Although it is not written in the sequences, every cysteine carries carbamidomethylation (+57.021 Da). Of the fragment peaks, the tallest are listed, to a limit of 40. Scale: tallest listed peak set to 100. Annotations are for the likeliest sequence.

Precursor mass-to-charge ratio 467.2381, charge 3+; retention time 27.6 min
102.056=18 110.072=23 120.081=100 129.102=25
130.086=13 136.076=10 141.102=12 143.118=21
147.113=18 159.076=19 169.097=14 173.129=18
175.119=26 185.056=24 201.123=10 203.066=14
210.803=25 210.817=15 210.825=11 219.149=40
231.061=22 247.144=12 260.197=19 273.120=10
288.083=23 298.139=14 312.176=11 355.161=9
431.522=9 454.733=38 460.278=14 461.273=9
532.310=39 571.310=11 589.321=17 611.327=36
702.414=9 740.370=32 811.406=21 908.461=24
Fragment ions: 120.08 imm F, 219.15 a2, 454.73 y8^2, 611.33 y5, 740.37 y6, 175.12 y1, 908.46 y8, 110.07 imm H, 811.41 y7, 159.08 int(TG), 102.06 imm E, 298.14 int(PAE), 169.10 int(PA), 141.10 int(PA-28), 247.14 b2, 312.18 y2, 355.16 int(PAEG)
Proposed peptides:
#1 VFTGSPAEGELHR, secure
Elemental formula: C61H94N18O20
Mass error: +2.3 ppm
Explained intensity: 54%
Backbone bonds with an ion: 7 of 12
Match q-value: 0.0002
Measured neutral mass: 1398.692 Da
Order not fixed by the main ion series: V1-F2, T3-S5, G9-L11

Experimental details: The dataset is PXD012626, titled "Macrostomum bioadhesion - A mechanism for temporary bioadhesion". This sample is of Macrostomum lignano origin. The study identifies the proteins behind temporary adhesion in the flatworm Macrostomum lignano. Adhesive footprints from intact and tail-amputated worms, deglycosylated tail tissue, and lectin PNA pull-downs with blocked-lectin controls were analysed by LC-MS/MS after digestion with different proteases. The proteins were cleaved with trypsin. Fragmentation by HCD; spectra measured on Q Exactive.